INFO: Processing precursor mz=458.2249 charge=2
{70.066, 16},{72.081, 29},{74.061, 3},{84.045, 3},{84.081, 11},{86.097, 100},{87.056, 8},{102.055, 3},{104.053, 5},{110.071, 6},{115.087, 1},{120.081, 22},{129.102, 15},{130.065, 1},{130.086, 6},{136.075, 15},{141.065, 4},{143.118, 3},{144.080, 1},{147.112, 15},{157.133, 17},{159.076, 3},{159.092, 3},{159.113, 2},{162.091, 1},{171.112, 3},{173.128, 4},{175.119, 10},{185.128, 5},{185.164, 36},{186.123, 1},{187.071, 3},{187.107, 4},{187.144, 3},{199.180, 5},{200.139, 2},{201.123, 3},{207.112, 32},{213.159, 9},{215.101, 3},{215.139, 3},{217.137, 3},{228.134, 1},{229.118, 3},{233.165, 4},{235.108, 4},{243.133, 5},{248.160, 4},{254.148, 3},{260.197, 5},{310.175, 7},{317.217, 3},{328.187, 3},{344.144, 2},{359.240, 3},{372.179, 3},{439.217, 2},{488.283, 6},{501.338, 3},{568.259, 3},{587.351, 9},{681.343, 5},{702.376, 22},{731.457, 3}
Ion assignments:
* 147.112 = y1
* 310.175 = y2
* 439.217 = y3
* 568.259 = y4
* 681.343 = y5
* 235.108 = b2
* 129.102 = y1-H2O
* 130.086 = y1-NH3
* 207.112 = a2
* 84.045 = imm E-H2O
* 84.081 = imm K-NH3
* 86.097 = imm L/I
* 102.055 = imm E
* 136.075 = imm Y
Putative peptide: AYIEEYK
Confidence: 0.40
Alternatives: SFLEEYK (0.40)
More than one sequence is compatible with the scan.

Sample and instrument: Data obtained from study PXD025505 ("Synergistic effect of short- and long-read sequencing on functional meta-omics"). Proteins were digested with trypsin. Instrument = Q Exactive HF.